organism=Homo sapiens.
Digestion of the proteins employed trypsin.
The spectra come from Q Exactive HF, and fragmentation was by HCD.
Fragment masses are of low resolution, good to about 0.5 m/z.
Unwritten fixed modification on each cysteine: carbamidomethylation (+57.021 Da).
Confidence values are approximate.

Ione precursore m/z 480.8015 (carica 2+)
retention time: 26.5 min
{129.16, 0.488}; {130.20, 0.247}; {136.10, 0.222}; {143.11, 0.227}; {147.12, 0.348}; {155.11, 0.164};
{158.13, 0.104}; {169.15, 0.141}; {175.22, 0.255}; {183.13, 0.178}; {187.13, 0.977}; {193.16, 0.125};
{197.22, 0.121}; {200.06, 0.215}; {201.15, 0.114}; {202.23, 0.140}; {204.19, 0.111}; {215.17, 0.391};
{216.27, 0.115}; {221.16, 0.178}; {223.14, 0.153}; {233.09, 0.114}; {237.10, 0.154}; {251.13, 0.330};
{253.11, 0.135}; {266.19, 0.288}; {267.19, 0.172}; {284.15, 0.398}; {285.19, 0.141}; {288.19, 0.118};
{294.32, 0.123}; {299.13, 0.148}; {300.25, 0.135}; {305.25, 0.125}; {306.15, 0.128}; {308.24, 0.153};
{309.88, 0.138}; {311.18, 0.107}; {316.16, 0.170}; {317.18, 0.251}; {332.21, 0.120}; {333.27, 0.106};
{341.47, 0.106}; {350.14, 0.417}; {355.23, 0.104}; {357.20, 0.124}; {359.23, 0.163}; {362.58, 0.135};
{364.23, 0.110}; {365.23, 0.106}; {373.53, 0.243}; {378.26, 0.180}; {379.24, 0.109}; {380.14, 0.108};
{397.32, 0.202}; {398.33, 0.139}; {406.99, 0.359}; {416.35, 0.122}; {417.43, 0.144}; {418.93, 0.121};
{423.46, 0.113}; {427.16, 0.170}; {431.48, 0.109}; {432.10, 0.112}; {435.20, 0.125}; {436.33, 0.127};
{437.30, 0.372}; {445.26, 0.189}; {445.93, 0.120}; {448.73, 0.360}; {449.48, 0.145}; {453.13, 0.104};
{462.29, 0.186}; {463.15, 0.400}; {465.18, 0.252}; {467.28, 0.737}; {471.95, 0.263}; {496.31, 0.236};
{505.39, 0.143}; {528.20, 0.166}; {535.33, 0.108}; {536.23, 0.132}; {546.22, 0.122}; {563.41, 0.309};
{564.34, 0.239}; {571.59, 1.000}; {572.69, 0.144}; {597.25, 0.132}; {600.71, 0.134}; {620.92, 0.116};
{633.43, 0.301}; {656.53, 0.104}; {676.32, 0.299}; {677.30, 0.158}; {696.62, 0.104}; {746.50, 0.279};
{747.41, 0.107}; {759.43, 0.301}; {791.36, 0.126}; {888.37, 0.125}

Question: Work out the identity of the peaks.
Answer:
147.12: y1 +K
284.15: y2 +H
397.32: y3 +L
496.31: y4 +V
633.43: y5 +H
746.50: y6 +L
215.17: b2 +TL
129.16: y1-H2O
266.19: y2-H2O
197.22: b2-H2O
187.13: a2
471.95: parent-H2O++
747.41: y6 iso1

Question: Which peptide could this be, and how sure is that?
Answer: {"TLLHVLHK": "99%"}

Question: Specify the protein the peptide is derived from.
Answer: Thromboxane-A synthase (TBXAS1, P24557), residues 492 to 499.

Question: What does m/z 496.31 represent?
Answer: m/z 496.31 = y4; the last 4 residues (VLHK), charge 1+.

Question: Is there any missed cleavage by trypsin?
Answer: No, none.

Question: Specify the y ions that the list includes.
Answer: y1, y2, y3, y4, y5 and y6.